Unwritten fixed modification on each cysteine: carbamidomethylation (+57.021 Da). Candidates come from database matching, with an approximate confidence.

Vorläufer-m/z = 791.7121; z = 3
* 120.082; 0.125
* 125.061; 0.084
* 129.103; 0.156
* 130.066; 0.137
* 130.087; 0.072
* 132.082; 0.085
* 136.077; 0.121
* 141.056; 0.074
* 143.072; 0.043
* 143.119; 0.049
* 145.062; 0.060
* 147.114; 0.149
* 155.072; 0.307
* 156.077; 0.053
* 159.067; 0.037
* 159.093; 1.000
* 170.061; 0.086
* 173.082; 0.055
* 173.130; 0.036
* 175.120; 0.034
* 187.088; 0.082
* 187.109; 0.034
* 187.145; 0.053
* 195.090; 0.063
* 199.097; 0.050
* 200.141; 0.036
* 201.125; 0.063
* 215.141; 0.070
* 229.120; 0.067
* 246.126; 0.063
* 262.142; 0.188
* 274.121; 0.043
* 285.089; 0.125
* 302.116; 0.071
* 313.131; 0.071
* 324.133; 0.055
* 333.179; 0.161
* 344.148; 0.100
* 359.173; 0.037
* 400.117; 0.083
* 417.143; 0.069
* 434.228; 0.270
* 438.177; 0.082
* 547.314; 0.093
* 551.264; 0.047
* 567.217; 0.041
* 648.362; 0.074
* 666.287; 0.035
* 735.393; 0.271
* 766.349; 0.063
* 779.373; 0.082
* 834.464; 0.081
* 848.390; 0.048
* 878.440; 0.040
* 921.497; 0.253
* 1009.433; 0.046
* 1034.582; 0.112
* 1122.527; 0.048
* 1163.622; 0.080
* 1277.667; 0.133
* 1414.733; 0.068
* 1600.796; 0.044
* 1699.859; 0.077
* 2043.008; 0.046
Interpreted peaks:
  129.103 y1-H2O
  130.087 y1-NH3
  145.062 b2
  147.114 y1
  159.093 imm(W)
  173.130 int LS-CO
  187.109 int SV
  187.145 int TL-CO
  195.090 int GH
  201.125 int LS
  215.141 int TL
  229.120 int DL
  246.126 int SW-CO
  262.142 y2
  274.121 int SW
  302.116 int WD
  313.131 b3-H2O
  324.133 int EGH
  333.179 y3
  344.148 int DDL
  417.143 int WDD
  434.228 y4
  438.177 int EGHN
  547.314 y5
  648.362 y6
  735.393 y7
  834.464 y8
  921.497 y9
  1034.582 y10
  1163.622 y11
  1277.667 y12
  1414.733 y13
  1600.796 y15
  1699.859 y16
  2043.008 y19
Interpretation: GSWDDLVEGHNELSVSTLTADK
Est. probability: 0.99
Modifications: none | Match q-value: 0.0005 | Source protein: Activating signal cointegrator 1 complex subunit 3 (ASCC3, Q8N3C0) | Protein positions: 2044-2065 | Order taken from the database: G1-S2, D4-L6, E8-G9

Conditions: The specimen is from Homo sapiens. Sample conditions: strain: Jurkat clone E6-1; material: cells; medium: RPMI-1640 with 10% FBS. The proteins had been digested by trypsin. Spectrometer: Q Exactive. The software merged each recognised isotope cluster into one peak at charge 1.